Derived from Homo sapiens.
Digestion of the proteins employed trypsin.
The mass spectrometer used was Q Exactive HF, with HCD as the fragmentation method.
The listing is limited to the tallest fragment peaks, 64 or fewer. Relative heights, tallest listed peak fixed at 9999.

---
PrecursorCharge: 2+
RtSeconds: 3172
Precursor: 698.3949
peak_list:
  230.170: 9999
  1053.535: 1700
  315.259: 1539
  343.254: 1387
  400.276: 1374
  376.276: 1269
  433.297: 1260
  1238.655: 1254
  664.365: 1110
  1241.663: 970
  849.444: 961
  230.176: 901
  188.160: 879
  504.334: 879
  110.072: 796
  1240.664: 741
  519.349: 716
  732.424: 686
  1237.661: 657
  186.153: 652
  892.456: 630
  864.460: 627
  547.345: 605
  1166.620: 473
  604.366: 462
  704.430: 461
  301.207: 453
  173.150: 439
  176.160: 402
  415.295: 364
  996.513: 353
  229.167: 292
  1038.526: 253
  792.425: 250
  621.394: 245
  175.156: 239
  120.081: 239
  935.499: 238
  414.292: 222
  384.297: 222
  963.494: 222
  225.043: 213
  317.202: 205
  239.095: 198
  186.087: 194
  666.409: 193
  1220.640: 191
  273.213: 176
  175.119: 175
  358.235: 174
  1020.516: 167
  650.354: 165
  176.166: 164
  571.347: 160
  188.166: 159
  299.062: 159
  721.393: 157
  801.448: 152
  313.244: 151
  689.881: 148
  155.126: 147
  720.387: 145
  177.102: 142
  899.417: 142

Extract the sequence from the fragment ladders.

The 2+ precursor ion, m/z 698.3949, has neutral mass 1394.775 Da.

y series, read from the C-terminus, starting from water plus a proton (19.018):
y1 376.276: +357.258 = K(+229.16)
y2 433.297: +57.021 = G
y3 504.334: +71.037 = A
y4 664.365: +160.031 = C(+57.02)
y5 792.425: +128.060 = Q
y6 849.444: +57.019 = G
y7 996.513: +147.069 = F
y8 1053.535: +57.022 = G
Taking the last y ion from MH+ leaves 342.25 = L/I with the terminal +229.16

Beginning at a proton (1.007), read the b ions from the N-terminus:
b1 343.254: +342.247 = L/I with the terminal +229.16
b2 400.276: +57.022 = G
b3 547.345: +147.069 = F
b4 604.366: +57.021 = G
b5 732.424: +128.058 = Q
b6 892.456: +160.032 = C(+57.02)
b7 963.494: +71.038 = A
b8 1020.516: +57.022 = G
Last b -> MH+ - H2O (whole peptide): 357.26 = K(+229.16)

The matched peptide reads (+229.16)-IGFGQC(+57.02)AGK(+229.16) and has a calculated mass of 1394.775 Da. Caveat: nothing in these steps tells L from I.

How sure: near certain
Ions assigned:
m/z 120.081: immonium F
m/z 230.170: tag ion
m/z 315.259: a1
m/z 343.254: b1
m/z 376.276: y1
m/z 400.276: b2
m/z 433.297: y2
m/z 504.334: y3
m/z 519.349: a3
m/z 547.345: b3
m/z 604.366: b4
m/z 664.365: y4
m/z 689.881: precursor-17^2
m/z 704.430: a5
m/z 732.424: b5
m/z 792.425: y5
m/z 849.444: y6
m/z 864.460: a6
m/z 892.456: b6
m/z 935.499: a7
m/z 963.494: b7
m/z 996.513: y7
m/z 1020.516: b8
m/z 1053.535: y8